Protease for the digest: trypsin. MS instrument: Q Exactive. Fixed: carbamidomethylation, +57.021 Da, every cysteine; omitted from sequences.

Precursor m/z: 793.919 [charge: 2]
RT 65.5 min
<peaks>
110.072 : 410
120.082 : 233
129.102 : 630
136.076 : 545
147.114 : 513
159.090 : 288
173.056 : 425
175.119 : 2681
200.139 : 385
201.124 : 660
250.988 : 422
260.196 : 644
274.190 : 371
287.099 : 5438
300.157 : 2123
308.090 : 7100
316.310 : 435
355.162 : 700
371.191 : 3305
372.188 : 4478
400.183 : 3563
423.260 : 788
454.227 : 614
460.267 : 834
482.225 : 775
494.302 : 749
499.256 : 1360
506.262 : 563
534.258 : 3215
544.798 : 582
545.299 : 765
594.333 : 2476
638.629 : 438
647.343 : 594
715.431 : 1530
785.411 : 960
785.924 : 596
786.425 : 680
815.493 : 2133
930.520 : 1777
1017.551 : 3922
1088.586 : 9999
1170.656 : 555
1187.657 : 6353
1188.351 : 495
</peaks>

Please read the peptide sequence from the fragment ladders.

Charge 2+ and m/z 793.919 put the neutral mass of the precursor at 1585.823 Da.

The y series goes from the C-terminus, and its starting value is water plus a proton (19.018):
y1 175.119: +156.101 = R
y2 274.190: +99.071 = V
y3 460.267: +186.077 = W
y? 815.493: +355.226 = a gap, left open
y? 930.520: +115.027 = D
y? 1017.551: +87.031 = S
y? 1088.586: +71.035 = A
y? 1187.657: +99.071 = V
Difference between MH+ and the last y ion: 399.17 = a gap, left open

b ladder, read from the N-terminal end, beginning with a proton (1.007):
b2 173.056: +172.049 = possibly D + G
b3 287.099: +114.043 = N
b4 400.183: +113.084 = L/I
b5 499.256: +99.073 = V

That gives <172.049>NLVASD<355.226>WVR; these steps do not settle the rest. Each L may be isoleucine.

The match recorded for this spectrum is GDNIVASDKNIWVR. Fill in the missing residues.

The gap of 172.049 is GD, calculated 172.048.
The gap of 355.226 is KNI, calculated 355.222.
The peptide's calculated mass is 1585.821 Da.

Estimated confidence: firm, 99%
Peak identities: y_9 (1088.586) | y_10 (1187.657) | b_3 (287.099) | a_4 (372.188) | y_8 (1017.551) | b_4 (400.183) | y_1 (175.119) | y_10(2+) (594.333) | y_6 (815.493) | y_7 (930.520) | b_5 (499.256) | prec-NH3(2+) (785.411) | y_3 (460.267) | b_5-NH3 (482.225) | y_9(2+) M+1 (545.299) | y_9(2+) (544.798) | b_2 (173.056) | y_2 (274.190) | Imm-W (159.090)